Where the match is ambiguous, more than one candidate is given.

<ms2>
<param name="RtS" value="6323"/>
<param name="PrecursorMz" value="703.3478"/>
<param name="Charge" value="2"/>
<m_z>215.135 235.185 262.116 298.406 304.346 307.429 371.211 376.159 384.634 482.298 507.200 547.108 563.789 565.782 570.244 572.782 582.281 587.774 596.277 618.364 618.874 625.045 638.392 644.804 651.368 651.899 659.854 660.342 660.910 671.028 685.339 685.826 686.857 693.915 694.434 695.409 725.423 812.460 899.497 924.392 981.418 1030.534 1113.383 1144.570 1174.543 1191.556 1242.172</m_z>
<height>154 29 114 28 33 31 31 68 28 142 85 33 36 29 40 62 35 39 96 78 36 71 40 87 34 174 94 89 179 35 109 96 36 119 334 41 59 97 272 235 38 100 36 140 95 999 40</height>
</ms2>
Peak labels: 215.135 is y2 +PV, 482.298 is y5 +GPL, 638.392 is y6 +R, 725.423 is y7 +S, 812.460 is y8 +S, 899.497 is y9 +S, 1030.534 is y10 +M, 1144.570 is y11 +N, 572.782 is y11 2+, 262.116 is b2 +NF, 376.159 is b3 +N, 507.200 is b4 +M, 924.392 is b8, 981.418 is b9 +G, 1191.556 is b11 +PL, 596.277 is b11 2+, 644.804 is b12 2+ +P, 563.789 is y11-H2O 2+, 1174.543 is b11-NH3, 587.774 is b11-NH3 2+
Proposed peptide: NFNMSSSRGPLPV
How sure: 0.99
Molecular formula: C60H96N18O19S | Matched intensity: 61% | Cleavages seen: 10 of 12 | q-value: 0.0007 | Stretches of unproven order: N1-F2, P10-L11

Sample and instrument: Taxonomy: Homo sapiens. The sample: material: peripheral blood mononuclear cells; clinical group: acute myeloid leukemia; extract: HLA-bound peptides (immunoprecipitation). The workflow contained no protease digestion step. Which fragmentation method? CID.